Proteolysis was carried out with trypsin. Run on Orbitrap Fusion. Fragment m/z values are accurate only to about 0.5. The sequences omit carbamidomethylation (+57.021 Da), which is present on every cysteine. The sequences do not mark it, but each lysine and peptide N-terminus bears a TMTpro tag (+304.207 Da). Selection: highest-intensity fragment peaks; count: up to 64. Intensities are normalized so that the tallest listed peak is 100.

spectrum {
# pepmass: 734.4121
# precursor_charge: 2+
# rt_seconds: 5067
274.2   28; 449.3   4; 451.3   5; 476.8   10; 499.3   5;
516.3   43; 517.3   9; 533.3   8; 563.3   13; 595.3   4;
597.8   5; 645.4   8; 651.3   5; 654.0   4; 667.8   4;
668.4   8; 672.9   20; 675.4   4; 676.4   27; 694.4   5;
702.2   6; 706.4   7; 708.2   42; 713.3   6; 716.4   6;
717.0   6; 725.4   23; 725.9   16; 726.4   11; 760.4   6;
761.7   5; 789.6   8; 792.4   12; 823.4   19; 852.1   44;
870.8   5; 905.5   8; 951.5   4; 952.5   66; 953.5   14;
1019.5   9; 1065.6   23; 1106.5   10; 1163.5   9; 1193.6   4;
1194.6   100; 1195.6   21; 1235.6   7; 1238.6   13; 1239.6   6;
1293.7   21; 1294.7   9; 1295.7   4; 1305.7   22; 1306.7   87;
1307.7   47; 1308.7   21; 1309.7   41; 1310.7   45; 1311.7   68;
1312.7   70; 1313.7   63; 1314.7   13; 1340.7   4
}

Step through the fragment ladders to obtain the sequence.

The 2+ precursor ion, m/z 734.4121, has neutral mass 1466.810 Da.

The y-ion series, read from the C-terminus, with a start of 19.018 (water plus a proton):
y2 274.2: +255.2 = a gap that fits R + V (order open)
y4 516.3: +242.1 = a gap that fits E + L/I, or N + Q (order open)
y5 645.4: +129.1 = E
y6 792.4: +147.0 = F
y7 905.5: +113.1 = L/I
y8 1019.5: +114.0 = N
y9 1106.5: +87.0 = S
MH+ - last y ion: 361.3 = G with the terminal +304.21

b series (read from the N-terminus; start 1.007, a proton):
b2 449.3: +448.3 = a gap that fits G + S, after taking off the terminal +304.21 (order open)
b3 563.3: +114.0 = N
b4 676.4: +113.1 = L/I
b5 823.4: +147.0 = F
b6 952.5: +129.1 = E
b7 1065.6: +113.1 = L/I
b8 1194.6: +129.0 = E
b9 1293.7: +99.1 = V
Gap from the last b ion to MH+ - H2O: 156.1 = R

Result: GSNLFELEVR, 1466.805 Da (calculated). Note that the steps do not separate L from I.

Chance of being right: 99%
Matched peaks: 274.2 (y2), 516.3 (y4), 645.4 (y5), 792.4 (y6), 905.5 (y7), 1019.5 (y8), 1106.5 (y9), 449.3 (b2), 563.3 (b3), 676.4 (b4), 823.4 (b5), 952.5 (b6), 1065.6 (b7), 1194.6 (b8), 1293.7 (b9), 499.3 (y4-NH3), 725.4 (prec-H2O++), 517.3 (y4 isotope), 953.5 (b6 isotope), 1195.6 (b8 isotope), 1294.7 (b9 isotope)